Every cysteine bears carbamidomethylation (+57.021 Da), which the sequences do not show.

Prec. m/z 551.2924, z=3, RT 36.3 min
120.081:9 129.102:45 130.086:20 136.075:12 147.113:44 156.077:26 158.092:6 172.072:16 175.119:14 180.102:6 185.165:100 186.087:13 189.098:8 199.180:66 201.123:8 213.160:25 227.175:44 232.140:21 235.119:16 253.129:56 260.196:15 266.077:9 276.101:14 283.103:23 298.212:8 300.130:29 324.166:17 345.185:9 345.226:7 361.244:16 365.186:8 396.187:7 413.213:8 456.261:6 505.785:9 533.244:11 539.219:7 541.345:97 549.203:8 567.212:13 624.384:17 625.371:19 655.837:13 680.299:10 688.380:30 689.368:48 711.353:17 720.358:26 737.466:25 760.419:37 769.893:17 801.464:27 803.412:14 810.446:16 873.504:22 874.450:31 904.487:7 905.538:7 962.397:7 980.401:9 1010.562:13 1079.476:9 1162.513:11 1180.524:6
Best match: IVEGNEHIGNEVTIK
How sure: 99%
Monoisotopic mass: 1650.8577 Da
Error: -1.4 ppm
Backbone bonds with an ion: 9 of 14
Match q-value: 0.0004
Order not shown by the fragments: G4-E6, G9-V12
Assigned peaks:
120.081 9 none
129.102 45 y1-H2O
130.086 20 y1-NH3
136.075 12 none
147.113 44 y1
156.077 26 none
158.092 6 none
172.072 16 none
175.119 14 none
180.102 6 none
185.165 100 a2
186.087 13 none
189.098 8 none
199.180 66 none
201.123 8 none
213.160 25 b2
227.175 44 none
232.140 21 none
235.119 16 none
253.129 56 none
260.196 15 y2
266.077 9 none
276.101 14 none
283.103 23 none
298.212 8 none
300.130 29 none
324.166 17 none
345.185 9 none
345.226 7 none
361.244 16 y3
365.186 8 none
396.187 7 none
413.213 8 none
456.261 6 none
505.785 9 y9++
533.244 11 none
539.219 7 none
541.345 97 none
549.203 8 none
567.212 13 none
624.384 17 none
625.371 19 none
655.837 13 y12++
680.299 10 none
688.380 30 none
689.368 48 none
711.353 17 y13-H2O++
720.358 26 y13++
737.466 25 none
760.419 37 y7
769.893 17 y14++
801.464 27 none
803.412 14 none
810.446 16 none
873.504 22 y8
874.450 31 none
904.487 7 none
905.538 7 none
962.397 7 none
980.401 9 none
1010.562 13 y9
1079.476 9 none
1162.513 11 none
1180.524 6 none
Another precursor seems to contribute: LLANPNIM[+15.9949]AK, 2+, precursor 550.81. Ions: 227.175 = b2 | 298.212 = b3 | 365.186 = y3 | 689.368 = y6 | 803.412 = y7 | 874.450 = y8

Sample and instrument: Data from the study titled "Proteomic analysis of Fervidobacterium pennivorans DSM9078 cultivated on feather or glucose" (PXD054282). Taxon: Fervidobacterium pennivorans DSM 9078. Conditions of this sample: strain: DSM 9078; genome: CP003260. Digestion: trypsin. Acquisition instrument: Orbitrap Exploris 480.